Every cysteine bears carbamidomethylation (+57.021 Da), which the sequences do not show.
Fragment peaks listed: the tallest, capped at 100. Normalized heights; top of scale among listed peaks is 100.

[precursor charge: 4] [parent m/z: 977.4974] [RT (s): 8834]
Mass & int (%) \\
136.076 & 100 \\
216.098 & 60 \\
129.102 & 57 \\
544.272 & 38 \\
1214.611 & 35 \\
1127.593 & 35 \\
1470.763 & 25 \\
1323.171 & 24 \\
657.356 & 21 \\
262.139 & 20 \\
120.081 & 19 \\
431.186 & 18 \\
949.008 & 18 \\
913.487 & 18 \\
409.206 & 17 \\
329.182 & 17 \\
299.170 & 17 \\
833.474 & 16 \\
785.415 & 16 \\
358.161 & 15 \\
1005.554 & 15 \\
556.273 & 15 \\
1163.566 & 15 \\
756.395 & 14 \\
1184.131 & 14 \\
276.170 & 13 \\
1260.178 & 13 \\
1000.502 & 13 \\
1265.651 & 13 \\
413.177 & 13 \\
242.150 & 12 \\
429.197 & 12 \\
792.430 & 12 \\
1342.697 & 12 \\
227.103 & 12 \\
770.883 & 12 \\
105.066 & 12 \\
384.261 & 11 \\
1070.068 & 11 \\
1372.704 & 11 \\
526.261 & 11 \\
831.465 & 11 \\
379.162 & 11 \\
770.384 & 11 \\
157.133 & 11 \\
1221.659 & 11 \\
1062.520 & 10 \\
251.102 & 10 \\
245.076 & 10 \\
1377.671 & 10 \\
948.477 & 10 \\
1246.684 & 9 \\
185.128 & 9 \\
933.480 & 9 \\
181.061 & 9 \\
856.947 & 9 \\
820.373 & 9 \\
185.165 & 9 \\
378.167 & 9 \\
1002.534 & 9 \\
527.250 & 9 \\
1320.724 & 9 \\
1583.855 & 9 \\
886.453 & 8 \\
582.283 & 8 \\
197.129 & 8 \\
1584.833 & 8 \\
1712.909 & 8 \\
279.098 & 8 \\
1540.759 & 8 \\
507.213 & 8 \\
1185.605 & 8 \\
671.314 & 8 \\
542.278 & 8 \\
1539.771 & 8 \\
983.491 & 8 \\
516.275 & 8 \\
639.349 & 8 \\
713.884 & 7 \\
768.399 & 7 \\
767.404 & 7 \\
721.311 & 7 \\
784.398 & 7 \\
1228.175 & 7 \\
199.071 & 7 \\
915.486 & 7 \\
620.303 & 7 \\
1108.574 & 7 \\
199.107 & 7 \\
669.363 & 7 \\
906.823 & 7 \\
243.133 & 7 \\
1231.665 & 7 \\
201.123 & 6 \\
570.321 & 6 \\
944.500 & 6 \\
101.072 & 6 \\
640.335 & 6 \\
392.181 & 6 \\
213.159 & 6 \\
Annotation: immonium Q 101.072 | immonium F 120.081 | immonium Y 136.076 | int LA-CO 157.133 | int LA 185.128 | b2-NH3 199.071 | int SL 201.123 | b2 216.098 | int QI 242.150 | int EL 243.133 | int DE 245.076 | int DY-CO 251.102 | y2 262.139 | int FK 276.170 | int DY 279.098 | int SQI 329.182 | int LDE 358.161 | int YVD 378.167 | int TNY 379.162 | y3-NH3 392.181 | y3 409.206 | b4-H2O 413.177 | int DELA 429.197 | b4 431.186 | a5 516.275 | b5-H2O 526.261 | b5-NH3 527.250 | b5 544.272 | y4 556.273 | b6-H2O 639.349 | b6-NH3 640.335 | b6 657.356 | y5 669.363 | y6 756.395 | b7-H2O 767.404 | b7-NH3 768.399 | b7 785.415 | y14++ 792.430 | y15++ 856.947 | b8 886.453 | y16++ 913.487 | y24+++ 915.486 | y17++ 949.008 | b9-NH3 983.491 | b9 1000.502 | y8 1002.534 | y18++ 1005.554 | y19++ 1070.068 | y20++ 1127.593 | b10 1163.566 | y21++ 1184.131 | y10 1214.611 | y22++ 1265.651 | y23++ 1323.171 | y11 1342.697 | y24++ 1372.704 | b12 1377.671 | y13 1470.763 | y14 1583.855 | y15 1712.909
Top hit: SQSQILQTNYVDYLDELALEIGAKPDFVSLFFKD
How sure: confident, 99%
Alternatives: -
Mods: none | Theoretical neutral mass: 3905.9615 Da | Bonds covered: 27 of 33 | Taxon: Mus musculus | Observed mass: 3905.960 Da | Termini: one end was not made by the enzyme

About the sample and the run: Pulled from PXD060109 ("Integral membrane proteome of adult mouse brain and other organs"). Derived from Mus musculus. The sample: genotype: wild type; material: lung; extract: integral membrane fraction (carbonate-extracted); time: adult. Protease used: trypsin.